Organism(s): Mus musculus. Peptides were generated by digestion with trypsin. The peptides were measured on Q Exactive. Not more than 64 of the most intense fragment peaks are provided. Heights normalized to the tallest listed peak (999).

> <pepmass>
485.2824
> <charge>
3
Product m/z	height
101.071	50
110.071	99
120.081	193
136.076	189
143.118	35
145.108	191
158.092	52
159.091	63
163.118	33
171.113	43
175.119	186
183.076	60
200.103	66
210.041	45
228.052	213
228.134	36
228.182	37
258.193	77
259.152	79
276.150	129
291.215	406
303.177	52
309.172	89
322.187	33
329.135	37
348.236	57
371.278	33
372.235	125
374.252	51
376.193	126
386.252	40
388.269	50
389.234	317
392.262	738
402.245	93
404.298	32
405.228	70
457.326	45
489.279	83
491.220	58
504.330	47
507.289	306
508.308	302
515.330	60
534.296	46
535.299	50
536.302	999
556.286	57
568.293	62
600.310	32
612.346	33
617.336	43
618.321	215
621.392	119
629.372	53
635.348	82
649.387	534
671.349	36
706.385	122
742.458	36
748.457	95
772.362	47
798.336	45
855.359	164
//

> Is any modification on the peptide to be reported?
Yes, it is modified: an iTRAQ 4-plex tag on the N-terminus and an iTRAQ 4-plex tag on K10.

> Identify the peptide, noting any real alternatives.
1. [+144.1021]-MLFLVAQDTK[+144.1021] (confidence 99%)

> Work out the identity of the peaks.
101.071  Q immonium
120.081  F immonium
143.118  int VA-CO
145.108  intact tag
171.113  int VA
200.103  int AQ
276.150  b(1)
291.215  y(1)
309.172  y(4)-H2O++
374.252  y(2)-H2O
389.234  b(2)
392.262  y(2)
489.279  y(3)-H2O
507.289  y(3)
508.308  a(3)
536.302  b(3)
617.336  y(4)-H2O
618.321  y(4)-NH3
621.392  a(4)
635.348  y(4)
649.387  b(4)
706.385  y(5)
748.457  b(5)

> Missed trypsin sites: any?
None present.